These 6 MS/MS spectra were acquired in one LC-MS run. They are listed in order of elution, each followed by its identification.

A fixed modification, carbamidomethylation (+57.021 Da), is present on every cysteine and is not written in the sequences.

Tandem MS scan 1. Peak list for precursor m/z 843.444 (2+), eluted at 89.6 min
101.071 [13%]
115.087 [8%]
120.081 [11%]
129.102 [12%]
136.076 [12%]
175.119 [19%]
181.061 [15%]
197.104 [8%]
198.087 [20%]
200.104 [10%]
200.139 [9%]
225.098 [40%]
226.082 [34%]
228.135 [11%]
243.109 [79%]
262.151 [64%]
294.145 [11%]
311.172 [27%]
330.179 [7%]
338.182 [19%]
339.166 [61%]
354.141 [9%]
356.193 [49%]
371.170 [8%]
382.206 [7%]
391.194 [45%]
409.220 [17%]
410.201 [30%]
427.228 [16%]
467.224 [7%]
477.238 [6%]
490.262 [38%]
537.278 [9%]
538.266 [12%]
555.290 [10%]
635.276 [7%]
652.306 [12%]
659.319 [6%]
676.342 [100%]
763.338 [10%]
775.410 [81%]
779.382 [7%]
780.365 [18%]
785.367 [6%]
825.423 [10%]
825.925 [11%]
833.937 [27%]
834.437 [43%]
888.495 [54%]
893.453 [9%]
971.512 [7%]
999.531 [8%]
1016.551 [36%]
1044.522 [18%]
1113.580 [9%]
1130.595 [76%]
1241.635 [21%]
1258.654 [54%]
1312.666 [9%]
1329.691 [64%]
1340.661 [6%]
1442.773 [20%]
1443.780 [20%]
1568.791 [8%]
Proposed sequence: QNLAQNQIVWVESR with an M+1 precursor [0.99]
Explained intensity: 83%
Peaks accounted for:
101.071 [13%] a(1)
115.087 [8%] unassigned
120.081 [11%] unassigned
129.102 [12%] unassigned
136.076 [12%] unassigned
175.119 [19%] y(1)
181.061 [15%] unassigned
197.104 [8%] unassigned
198.087 [20%] unassigned
200.104 [10%] int(AQ)
200.139 [9%] int(NL-28)
225.098 [40%] b(2)-18
226.082 [34%] b(2)-17
228.135 [11%] int(NL)
243.109 [79%] b(2)
262.151 [64%] y(2)
294.145 [11%] unassigned
311.172 [27%] unassigned
330.179 [7%] unassigned
338.182 [19%] b(3)-18
339.166 [61%] b(3)-17
354.141 [9%] unassigned
356.193 [49%] b(3)
371.170 [8%] int(QNQ)
382.206 [7%] unassigned
391.194 [45%] y(3)
409.220 [17%] b(4)-18
410.201 [30%] b(4)-17
427.228 [16%] b(4)
467.224 [7%] unassigned
477.238 [6%] unassigned
490.262 [38%] y(4)
537.278 [9%] b(5)-18
538.266 [12%] b(5)-17
555.290 [10%] b(5)
635.276 [7%] unassigned
652.306 [12%] b(6)-17
659.319 [6%] y(5)-17
676.342 [100%] y(5)
763.338 [10%] unassigned
775.410 [81%] y(6)
779.382 [7%] b(7)-18
780.365 [18%] b(7)-17
785.367 [6%] unassigned
825.423 [10%] unassigned
825.925 [11%] unassigned
833.937 [27%] precursor-18^2
834.437 [43%] precursor-17^2
888.495 [54%] y(7)
893.453 [9%] b(8)-17
971.512 [7%] unassigned
999.531 [8%] y(8)-17
1016.551 [36%] y(8)
1044.522 [18%] unassigned
1113.580 [9%] unassigned
1130.595 [76%] y(9)
1241.635 [21%] y(10)-17
1258.654 [54%] y(10)
1312.666 [9%] y(11)-17
1329.691 [64%] y(11)
1340.661 [6%] unassigned
1442.773 [20%] y(12)
1443.780 [20%] y(12) 13C
1568.791 [8%] unassigned

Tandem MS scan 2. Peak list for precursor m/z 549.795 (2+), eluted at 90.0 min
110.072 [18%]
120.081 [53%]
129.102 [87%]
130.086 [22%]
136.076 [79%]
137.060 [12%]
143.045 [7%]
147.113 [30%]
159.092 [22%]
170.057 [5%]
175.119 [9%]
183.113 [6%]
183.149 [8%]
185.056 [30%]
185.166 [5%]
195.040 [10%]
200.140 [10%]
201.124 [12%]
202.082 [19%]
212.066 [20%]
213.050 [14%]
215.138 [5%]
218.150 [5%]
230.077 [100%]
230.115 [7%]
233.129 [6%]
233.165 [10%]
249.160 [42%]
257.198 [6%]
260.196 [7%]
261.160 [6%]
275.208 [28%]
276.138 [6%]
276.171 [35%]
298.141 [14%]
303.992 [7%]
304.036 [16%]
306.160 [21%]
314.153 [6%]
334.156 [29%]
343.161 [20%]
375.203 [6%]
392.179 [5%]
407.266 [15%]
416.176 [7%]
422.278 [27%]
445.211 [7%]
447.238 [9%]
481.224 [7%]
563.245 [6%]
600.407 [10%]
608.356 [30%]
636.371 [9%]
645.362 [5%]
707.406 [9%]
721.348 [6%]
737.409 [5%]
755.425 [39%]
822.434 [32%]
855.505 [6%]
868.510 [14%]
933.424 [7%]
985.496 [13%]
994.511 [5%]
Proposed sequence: DNLFWFKK with an M+1 precursor [0.99]
Explained intensity: 49%
Peaks accounted for:
110.072 [18%] unassigned
120.081 [53%] imm F
129.102 [87%] y(1)-18
130.086 [22%] y(1)-17
136.076 [79%] unassigned
137.060 [12%] unassigned
143.045 [7%] unassigned
147.113 [30%] y(1)
159.092 [22%] imm W
170.057 [5%] unassigned
175.119 [9%] unassigned
183.113 [6%] unassigned
183.149 [8%] unassigned
185.056 [30%] unassigned
185.166 [5%] unassigned
195.040 [10%] unassigned
200.140 [10%] unassigned
201.124 [12%] unassigned
202.082 [19%] a(2)
212.066 [20%] b(2)-18
213.050 [14%] b(2)-17
215.138 [5%] unassigned
218.150 [5%] unassigned
230.077 [100%] b(2)
230.115 [7%] unassigned
233.129 [6%] unassigned
233.165 [10%] unassigned
249.160 [42%] unassigned
257.198 [6%] y(2)-18
260.196 [7%] unassigned
261.160 [6%] unassigned
275.208 [28%] y(2)
276.138 [6%] unassigned
276.171 [35%] unassigned
298.141 [14%] unassigned
303.992 [7%] unassigned
304.036 [16%] unassigned
306.160 [21%] unassigned
314.153 [6%] unassigned
334.156 [29%] unassigned
343.161 [20%] b(3)
375.203 [6%] int(NLF)
392.179 [5%] unassigned
407.266 [15%] unassigned
416.176 [7%] unassigned
422.278 [27%] y(3)
445.211 [7%] unassigned
447.238 [9%] int(LFW)
481.224 [7%] int(FWF)
563.245 [6%] unassigned
600.407 [10%] unassigned
608.356 [30%] y(4)
636.371 [9%] unassigned
645.362 [5%] unassigned
707.406 [9%] unassigned
721.348 [6%] unassigned
737.409 [5%] unassigned
755.425 [39%] y(5)
822.434 [32%] unassigned
855.505 [6%] unassigned
868.510 [14%] y(6)
933.424 [7%] unassigned
985.496 [13%] unassigned
994.511 [5%] unassigned

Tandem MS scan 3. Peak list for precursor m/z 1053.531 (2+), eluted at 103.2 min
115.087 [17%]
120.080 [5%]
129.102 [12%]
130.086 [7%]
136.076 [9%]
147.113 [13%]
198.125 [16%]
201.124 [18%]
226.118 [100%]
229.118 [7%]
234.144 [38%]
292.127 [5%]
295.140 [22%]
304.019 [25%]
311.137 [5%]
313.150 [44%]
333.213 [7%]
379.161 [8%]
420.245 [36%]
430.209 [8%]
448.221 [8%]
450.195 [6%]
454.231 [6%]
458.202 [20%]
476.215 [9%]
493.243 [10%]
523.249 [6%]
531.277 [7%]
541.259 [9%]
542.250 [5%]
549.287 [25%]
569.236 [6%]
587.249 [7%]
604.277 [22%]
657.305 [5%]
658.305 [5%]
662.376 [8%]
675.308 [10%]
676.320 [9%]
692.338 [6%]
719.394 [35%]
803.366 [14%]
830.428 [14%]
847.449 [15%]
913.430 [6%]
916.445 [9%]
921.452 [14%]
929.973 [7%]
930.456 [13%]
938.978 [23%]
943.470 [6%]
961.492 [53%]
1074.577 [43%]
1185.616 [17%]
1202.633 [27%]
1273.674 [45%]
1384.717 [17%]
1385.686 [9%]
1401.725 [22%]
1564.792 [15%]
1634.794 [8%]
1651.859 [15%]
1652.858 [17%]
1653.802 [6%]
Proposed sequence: DLPQSYQAQLNQGLESVSK with an M+1 precursor [0.99]
Explained intensity: 75%
Peaks accounted for:
115.087 [17%] unassigned
120.080 [5%] unassigned
129.102 [12%] y(1)-18
130.086 [7%] y(1)-17
136.076 [9%] imm Y
147.113 [13%] y(1)
198.125 [16%] int(PQ-28)
201.124 [18%] a(2)
226.118 [100%] int(PQ)
229.118 [7%] b(2)
234.144 [38%] y(2)
292.127 [5%] int(YQ)
295.140 [22%] int(PQS-18)
304.019 [25%] unassigned
311.137 [5%] unassigned
313.150 [44%] int(PQS)
333.213 [7%] y(3)
379.161 [8%] int(QSY)
420.245 [36%] y(4)
430.209 [8%] unassigned
448.221 [8%] unassigned
450.195 [6%] int(SYQA)
454.231 [6%] b(4)
458.202 [20%] unassigned
476.215 [9%] int(PQSY)
493.243 [10%] unassigned
523.249 [6%] b(5)-18
531.277 [7%] y(5)-18
541.259 [9%] b(5)
542.250 [5%] unassigned
549.287 [25%] y(5)
569.236 [6%] unassigned
587.249 [7%] unassigned
604.277 [22%] unassigned
657.305 [5%] unassigned
658.305 [5%] unassigned
662.376 [8%] y(6)
675.308 [10%] int(PQSYQA)
676.320 [9%] unassigned
692.338 [6%] unassigned
719.394 [35%] y(7)
803.366 [14%] unassigned
830.428 [14%] y(8)-17
847.449 [15%] y(8)
913.430 [6%] unassigned
916.445 [9%] unassigned
921.452 [14%] unassigned
929.973 [7%] y(17)-18^2
930.456 [13%] y(17)-17^2
938.978 [23%] y(17)^2
943.470 [6%] unassigned
961.492 [53%] y(9)
1074.577 [43%] y(10)
1185.616 [17%] y(11)-17
1202.633 [27%] y(11)
1273.674 [45%] y(12)
1384.717 [17%] y(13)-17
1385.686 [9%] unassigned
1401.725 [22%] y(13)
1564.792 [15%] y(14)
1634.794 [8%] y(15)-17
1651.859 [15%] unassigned
1652.858 [17%] unassigned
1653.802 [6%] unassigned

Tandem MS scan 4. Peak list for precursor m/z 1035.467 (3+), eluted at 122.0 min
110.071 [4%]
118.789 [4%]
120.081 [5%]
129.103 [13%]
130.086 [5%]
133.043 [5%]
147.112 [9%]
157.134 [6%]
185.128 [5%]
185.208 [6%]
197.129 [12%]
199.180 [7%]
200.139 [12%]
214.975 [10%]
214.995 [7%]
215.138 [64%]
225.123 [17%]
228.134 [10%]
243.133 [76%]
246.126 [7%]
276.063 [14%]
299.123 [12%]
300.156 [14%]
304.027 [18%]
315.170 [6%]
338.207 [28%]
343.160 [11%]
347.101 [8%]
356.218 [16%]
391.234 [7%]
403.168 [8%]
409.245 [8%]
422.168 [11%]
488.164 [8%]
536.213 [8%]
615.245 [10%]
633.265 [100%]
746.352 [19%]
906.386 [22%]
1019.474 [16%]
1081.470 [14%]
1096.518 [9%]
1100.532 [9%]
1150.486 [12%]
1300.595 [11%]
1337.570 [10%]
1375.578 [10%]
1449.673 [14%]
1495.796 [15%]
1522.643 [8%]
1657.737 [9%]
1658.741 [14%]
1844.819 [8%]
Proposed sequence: ELIADCIESVMN[Deamidated]AHALDAMICLPNCDK [0.85]
Explained intensity: 68%
Peaks accounted for:
110.071 [4%] imm H
118.789 [4%] unassigned
120.081 [5%] unassigned
129.103 [13%] y(1)-18
130.086 [5%] y(1)-17
133.043 [5%] imm C(cam)
147.112 [9%] y(1)
157.134 [6%] int(IA-28)
185.128 [5%] int(IA)
185.208 [6%] unassigned
197.129 [12%] unassigned
199.180 [7%] unassigned
200.139 [12%] unassigned
214.975 [10%] unassigned
214.995 [7%] unassigned
215.138 [64%] a(2)
225.123 [17%] b(2)-18
228.134 [10%] unassigned
243.133 [76%] b(2)
246.126 [7%] unassigned
276.063 [14%] int(DC)
299.123 [12%] unassigned
300.156 [14%] int(IAD)
304.027 [18%] unassigned
315.170 [6%] unassigned
338.207 [28%] b(3)-18
343.160 [11%] unassigned
347.101 [8%] int(ADC)
356.218 [16%] b(3)
391.234 [7%] unassigned
403.168 [8%] unassigned
409.245 [8%] b(4)-18
422.168 [11%] y(3)
488.164 [8%] unassigned
536.213 [8%] y(4)
615.245 [10%] y(5)-18
633.265 [100%] y(5)
746.352 [19%] y(6)
906.386 [22%] y(7)
1019.474 [16%] y(8)
1081.470 [14%] unassigned
1096.518 [9%] unassigned
1100.532 [9%] unassigned
1150.486 [12%] y(9)
1300.595 [11%] unassigned
1337.570 [10%] unassigned
1375.578 [10%] unassigned
1449.673 [14%] y(12)
1495.796 [15%] unassigned
1522.643 [8%] unassigned
1657.737 [9%] y(14)
1658.741 [14%] y(14) 13C
1844.819 [8%] unassigned

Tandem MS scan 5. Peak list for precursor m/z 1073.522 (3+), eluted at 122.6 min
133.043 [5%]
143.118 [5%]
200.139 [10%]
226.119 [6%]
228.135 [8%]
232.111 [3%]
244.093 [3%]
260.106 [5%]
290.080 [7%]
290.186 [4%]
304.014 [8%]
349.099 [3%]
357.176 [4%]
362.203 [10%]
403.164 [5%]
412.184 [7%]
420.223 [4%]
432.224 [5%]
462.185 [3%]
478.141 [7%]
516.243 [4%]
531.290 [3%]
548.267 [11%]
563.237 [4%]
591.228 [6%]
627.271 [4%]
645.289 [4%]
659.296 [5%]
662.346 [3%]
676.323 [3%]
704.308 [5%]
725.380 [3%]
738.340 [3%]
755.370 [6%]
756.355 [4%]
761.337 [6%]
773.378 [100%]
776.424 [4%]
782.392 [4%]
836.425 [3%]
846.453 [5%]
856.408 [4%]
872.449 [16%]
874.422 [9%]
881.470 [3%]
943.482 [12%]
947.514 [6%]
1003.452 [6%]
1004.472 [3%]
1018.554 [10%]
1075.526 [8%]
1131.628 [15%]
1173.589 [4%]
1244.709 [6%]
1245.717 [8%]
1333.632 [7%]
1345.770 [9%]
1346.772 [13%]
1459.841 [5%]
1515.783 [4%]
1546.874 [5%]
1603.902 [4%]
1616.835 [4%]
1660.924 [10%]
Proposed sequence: GMCEILGLEPLSLANEGVCVMAVPQGESQK with an M+2 precursor [0.98]
Explained intensity: 57%
Peaks accounted for:
133.043 [5%] imm C(cam)
143.118 [5%] unassigned
200.139 [10%] unassigned
226.119 [6%] int(PQ)
228.135 [8%] unassigned
232.111 [3%] int(VC-28)
244.093 [3%] int(NE)
260.106 [5%] int(VC)
290.080 [7%] int(CE)
290.186 [4%] unassigned
304.014 [8%] unassigned
349.099 [3%] b(3)
357.176 [4%] unassigned
362.203 [10%] y(3)
403.164 [5%] int(CEI)
412.184 [7%] int(PQGE)
420.223 [4%] unassigned
432.224 [5%] unassigned
462.185 [3%] int(CVMA)
478.141 [7%] b(4)
516.243 [4%] unassigned
531.290 [3%] unassigned
548.267 [11%] y(5)
563.237 [4%] unassigned
591.228 [6%] b(5)
627.271 [4%] int(PQGESQ)
645.289 [4%] unassigned
659.296 [5%] y(6)-17
662.346 [3%] unassigned
676.323 [3%] y(6)
704.308 [5%] b(6)
725.380 [3%] unassigned
738.340 [3%] unassigned
755.370 [6%] y(7)-18
756.355 [4%] y(7)-17
761.337 [6%] b(7)
773.378 [100%] y(7)
776.424 [4%] unassigned
782.392 [4%] unassigned
836.425 [3%] unassigned
846.453 [5%] unassigned
856.408 [4%] b(8)-18
872.449 [16%] y(8)
874.422 [9%] b(8)
881.470 [3%] unassigned
943.482 [12%] y(9)
947.514 [6%] unassigned
1003.452 [6%] b(9)
1004.472 [3%] unassigned
1018.554 [10%] unassigned
1075.526 [8%] unassigned
1131.628 [15%] unassigned
1173.589 [4%] y(11)
1244.709 [6%] unassigned
1245.717 [8%] unassigned
1333.632 [7%] y(12)
1345.770 [9%] unassigned
1346.772 [13%] unassigned
1459.841 [5%] unassigned
1515.783 [4%] unassigned
1546.874 [5%] unassigned
1603.902 [4%] unassigned
1616.835 [4%] unassigned
1660.924 [10%] unassigned

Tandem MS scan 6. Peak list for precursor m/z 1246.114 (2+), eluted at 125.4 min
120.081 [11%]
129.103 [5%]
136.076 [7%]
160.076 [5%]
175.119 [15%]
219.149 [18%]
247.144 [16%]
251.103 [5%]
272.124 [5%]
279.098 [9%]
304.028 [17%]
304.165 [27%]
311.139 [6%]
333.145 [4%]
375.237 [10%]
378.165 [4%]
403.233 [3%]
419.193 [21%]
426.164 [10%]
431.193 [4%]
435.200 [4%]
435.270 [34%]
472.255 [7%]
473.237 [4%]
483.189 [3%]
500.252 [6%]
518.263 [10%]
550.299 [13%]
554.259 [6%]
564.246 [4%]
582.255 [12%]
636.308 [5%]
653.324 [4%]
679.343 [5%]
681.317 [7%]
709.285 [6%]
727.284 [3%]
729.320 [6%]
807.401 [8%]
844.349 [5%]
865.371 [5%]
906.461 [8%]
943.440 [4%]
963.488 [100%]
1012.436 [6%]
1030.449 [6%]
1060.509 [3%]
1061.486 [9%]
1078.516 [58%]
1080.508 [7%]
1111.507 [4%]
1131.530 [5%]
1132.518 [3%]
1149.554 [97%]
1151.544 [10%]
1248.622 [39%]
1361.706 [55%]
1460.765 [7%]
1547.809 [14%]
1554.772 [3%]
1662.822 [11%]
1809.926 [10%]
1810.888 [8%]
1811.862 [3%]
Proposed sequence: VFGVDYFDSVLVAN[Deamidated]GVQEDFIR with an M+1 precursor [0.90]
Explained intensity: 83%
Peaks accounted for:
120.081 [11%] imm F
129.103 [5%] unassigned
136.076 [7%] imm Y
160.076 [5%] unassigned
175.119 [15%] y(1)
219.149 [18%] a(2)
247.144 [16%] b(2)
251.103 [5%] int(DY-28)
272.124 [5%] int(GVD)
279.098 [9%] int(DY)
304.028 [17%] unassigned
304.165 [27%] b(3)
311.139 [6%] int(YF)
333.145 [4%] unassigned
375.237 [10%] a(4)
378.165 [4%] int(VDY)
403.233 [3%] b(4)
419.193 [21%] int(FGVD)
426.164 [10%] int(DYF)
431.193 [4%] unassigned
435.200 [4%] unassigned
435.270 [34%] y(3)
472.255 [7%] unassigned
473.237 [4%] unassigned
483.189 [3%] unassigned
500.252 [6%] b(5)-18
518.263 [10%] b(5)
550.299 [13%] y(4)
554.259 [6%] unassigned
564.246 [4%] unassigned
582.255 [12%] unassigned
636.308 [5%] unassigned
653.324 [4%] unassigned
679.343 [5%] y(5)
681.317 [7%] b(6)
709.285 [6%] unassigned
727.284 [3%] unassigned
729.320 [6%] unassigned
807.401 [8%] y(6)
844.349 [5%] unassigned
865.371 [5%] unassigned
906.461 [8%] y(7)
943.440 [4%] unassigned
963.488 [100%] y(8)
1012.436 [6%] b(9)-18
1030.449 [6%] b(9)
1060.509 [3%] y(9)-18
1061.486 [9%] y(9)-17
1078.516 [58%] y(9)
1080.508 [7%] unassigned
1111.507 [4%] b(10)-18
1131.530 [5%] y(10)-18
1132.518 [3%] y(10)-17
1149.554 [97%] y(10)
1151.544 [10%] unassigned
1248.622 [39%] y(11)
1361.706 [55%] y(12)
1460.765 [7%] y(13)
1547.809 [14%] y(14)
1554.772 [3%] unassigned
1662.822 [11%] y(15)
1809.926 [10%] y(16)
1810.888 [8%] unassigned
1811.862 [3%] b(17)

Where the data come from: Sample species: Helicobacter cinaedi CCUG 18818 = ATCC BAA-847. Experimental condition: strain: ATCC BAA-847. The peptides result from digestion with trypsin. Instrument for these spectra: Q Exactive HF.